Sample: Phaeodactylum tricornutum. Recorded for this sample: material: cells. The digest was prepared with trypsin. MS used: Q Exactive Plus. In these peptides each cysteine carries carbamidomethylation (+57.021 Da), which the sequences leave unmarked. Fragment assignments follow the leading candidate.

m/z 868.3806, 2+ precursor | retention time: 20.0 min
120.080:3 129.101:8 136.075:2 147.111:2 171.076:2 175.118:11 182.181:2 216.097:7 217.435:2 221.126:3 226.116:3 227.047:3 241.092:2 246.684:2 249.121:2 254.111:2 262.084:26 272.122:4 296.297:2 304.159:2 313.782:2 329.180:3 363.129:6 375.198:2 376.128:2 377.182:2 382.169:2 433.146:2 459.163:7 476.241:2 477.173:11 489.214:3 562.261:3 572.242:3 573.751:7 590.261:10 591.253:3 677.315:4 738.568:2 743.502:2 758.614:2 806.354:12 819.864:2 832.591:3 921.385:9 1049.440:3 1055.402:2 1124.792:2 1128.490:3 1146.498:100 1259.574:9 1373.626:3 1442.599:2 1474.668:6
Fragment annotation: 175.118 -> y(1) | 304.159 -> y(2) | 375.198 -> y(3) | 476.241 -> y(4) | 677.315 -> y(6) | 806.354 -> y(7) | 921.385 -> y(8) | 1049.440 -> y(9) | 1146.498 -> y(10) | 573.751 -> y(10) 2+ | 1259.574 -> y(11) | 1373.626 -> y(12) | 1474.668 -> y(13) | 262.084 -> b(2) | 363.129 -> b(3) | 477.173 -> b(4) | 590.261 -> b(5) | 1128.490 -> y(10)-H2O | 459.163 -> b(4)-H2O | 572.242 -> b(5)-H2O | 562.261 -> a(5) | 216.097 -> internal TN | 226.116 -> internal PQ | 329.180 -> internal TNL | 376.128 -> internal CTN
First choice: TCTNLPQDESNTAER - secure, 99%
Modified residues: only the fixed ones | Explained intensity: 79% | Bonds covered: 12 of 14 | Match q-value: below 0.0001 | Protein: Fungal lipase-type domain-containing protein (PHATRDRAFT_50397, B7GDZ4) | Precursor neutral mass: 1734.747 Da | Residues the ladder does not order: T1-C2, S10-N11